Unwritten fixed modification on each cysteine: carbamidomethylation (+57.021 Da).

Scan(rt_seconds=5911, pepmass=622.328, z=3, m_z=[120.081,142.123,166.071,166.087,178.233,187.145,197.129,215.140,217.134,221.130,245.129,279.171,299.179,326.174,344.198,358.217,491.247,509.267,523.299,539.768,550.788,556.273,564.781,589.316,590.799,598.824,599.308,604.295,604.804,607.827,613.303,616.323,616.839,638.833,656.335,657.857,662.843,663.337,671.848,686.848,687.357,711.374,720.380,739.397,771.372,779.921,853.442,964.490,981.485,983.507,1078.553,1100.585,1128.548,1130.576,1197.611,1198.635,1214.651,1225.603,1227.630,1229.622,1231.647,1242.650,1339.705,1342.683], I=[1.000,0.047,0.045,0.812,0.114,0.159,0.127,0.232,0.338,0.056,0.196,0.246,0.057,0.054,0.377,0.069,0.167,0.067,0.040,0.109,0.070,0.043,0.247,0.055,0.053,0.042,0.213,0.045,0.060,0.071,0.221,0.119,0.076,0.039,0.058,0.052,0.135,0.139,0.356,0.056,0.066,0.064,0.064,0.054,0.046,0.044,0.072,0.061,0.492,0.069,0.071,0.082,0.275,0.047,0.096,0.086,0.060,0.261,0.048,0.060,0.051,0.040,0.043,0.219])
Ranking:
* LTFPLDYHLNQPFLF: possible, 40%
* LTFPLDYHLNQPFIF: possible, 40%
* something unlisted: unlikely, 20%
Peaks accounted for under the best match: Imm-F = 120.08; y1 = 166.09; a2 = 187.15; b2-H2O = 197.13; b2 = 215.14; FP-CO internal = 217.13; FP internal = 245.13; y2 = 279.17; PLD internal = 326.17; b3-H2O = 344.20; y4 = 523.30; b9^2 = 550.79; b10-NH3^2 = 599.31; precursor-H2O^3 = 616.32; b11-H2O^2 = 662.84; b11-NH3^2 = 663.34; b11^2 = 671.85; b12-H2O^2 = 711.37; b12^2 = 720.38; b9 = 1100.59; b10-NH3 = 1197.61; b11 = 1342.68

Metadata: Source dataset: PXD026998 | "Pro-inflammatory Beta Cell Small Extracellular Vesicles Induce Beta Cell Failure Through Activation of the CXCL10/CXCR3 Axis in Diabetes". The origin of the sample is Mus musculus. Sample conditions: strain: MIN6; material: small extracellular vesicles from beta cells. Digestion of the proteins employed trypsin. Data were collected with HCD fragmentation on Orbitrap Fusion Lumos.